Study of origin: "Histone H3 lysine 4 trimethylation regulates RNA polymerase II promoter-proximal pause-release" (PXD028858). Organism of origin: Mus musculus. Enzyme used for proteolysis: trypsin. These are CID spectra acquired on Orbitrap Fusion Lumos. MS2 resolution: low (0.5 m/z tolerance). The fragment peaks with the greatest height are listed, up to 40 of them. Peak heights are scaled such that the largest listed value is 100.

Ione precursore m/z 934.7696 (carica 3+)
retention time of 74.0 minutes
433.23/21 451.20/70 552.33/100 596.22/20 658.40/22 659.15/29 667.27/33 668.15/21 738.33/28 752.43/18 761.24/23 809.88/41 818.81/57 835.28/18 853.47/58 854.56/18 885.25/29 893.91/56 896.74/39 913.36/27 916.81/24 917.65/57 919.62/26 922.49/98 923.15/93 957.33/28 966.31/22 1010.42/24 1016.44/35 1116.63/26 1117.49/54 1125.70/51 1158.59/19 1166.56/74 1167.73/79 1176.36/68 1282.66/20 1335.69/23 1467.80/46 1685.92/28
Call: (+304.21)-QYANDNGVDGEW(+31.99)TYDDATK(+304.21)
Match probability: 0.90
Runners-up: none in contention
PTMs: a TMTpro tag on the N-terminus, dioxidation on W12 and a TMTpro tag on K19 | Formula: C108[13C]14H178N26[15N]4O45 | Precursor error: -1.6 ppm | Share of listed intensity explained: 66% | Bond coverage: 13 of 18 | Source protein: Immunoglobulin G-binding protein G (spg, P06654) | Observed mass: 2801.287 Da | Order not shown by the fragments: N4-N6, G7-V8, G10-E11, D16-A17
Matched peaks: 451.20 y(1), 552.33 y(2), 738.33 y(4), 853.47 y(5), 1016.44 y(6), 1117.49 y(7), 1335.69 y(8), 761.24 y(10)++, 818.81 y(11)++, 896.74 y(13)++, 433.23 b(1), 596.22 b(2), 667.27 b(3), 1010.42 b(6), 1166.56 b(8), 1467.80 b(11), 1685.92 b(12), 893.91 b(13)++, 1125.70 b(17)++, 1176.36 b(18)++, 752.43 y(10)-H2O++, 966.31 b(14)-H2O++, 1167.73 b(18)-H2O++, 885.25 b(13)-H2O++ or b(13)-NH3++, 854.56 y(5) 13C